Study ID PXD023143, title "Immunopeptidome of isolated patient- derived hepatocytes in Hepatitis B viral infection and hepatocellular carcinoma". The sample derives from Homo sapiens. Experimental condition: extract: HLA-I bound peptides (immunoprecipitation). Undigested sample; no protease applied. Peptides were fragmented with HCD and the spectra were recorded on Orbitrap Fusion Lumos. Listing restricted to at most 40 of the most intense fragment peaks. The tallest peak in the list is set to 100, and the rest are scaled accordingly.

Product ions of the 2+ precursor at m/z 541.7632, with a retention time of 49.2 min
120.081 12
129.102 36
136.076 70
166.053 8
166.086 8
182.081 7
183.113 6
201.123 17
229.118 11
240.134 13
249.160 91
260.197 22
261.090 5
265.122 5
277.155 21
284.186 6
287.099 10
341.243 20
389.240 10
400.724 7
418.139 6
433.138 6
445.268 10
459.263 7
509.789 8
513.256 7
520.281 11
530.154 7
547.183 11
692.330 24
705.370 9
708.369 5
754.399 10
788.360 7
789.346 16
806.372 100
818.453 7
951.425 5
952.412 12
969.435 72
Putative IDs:
1. IYNGDMEKI [99%]
Modified residues: none
Mass error: +0.4 ppm
Intensity explained: 67%
Backbone bonds with an ion: 7 of 8
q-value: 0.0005
Protein match: BCL2/adenovirus E1B 19 kDa protein-interacting protein 3 (BNIP3, Q12983)
Protein positions: 38-46
Protein's organism: Homo sapiens
Precursor neutral mass: 1081.512 Da
Fragment annotation:
m/z 136.076: immonium Y
m/z 249.160: a2
m/z 260.197: y2
m/z 261.090: internal-ME
m/z 277.155: b2
m/z 287.099: internal-NGD
m/z 389.240: y3
m/z 418.139: internal-NGDM
m/z 433.138: internal-GDME
m/z 520.281: y4
m/z 692.330: y6
m/z 788.360: y7-H2O
m/z 789.346: y7-NH3
m/z 806.372: y7
m/z 951.425: b8
m/z 952.412: y8-NH3
m/z 969.435: y8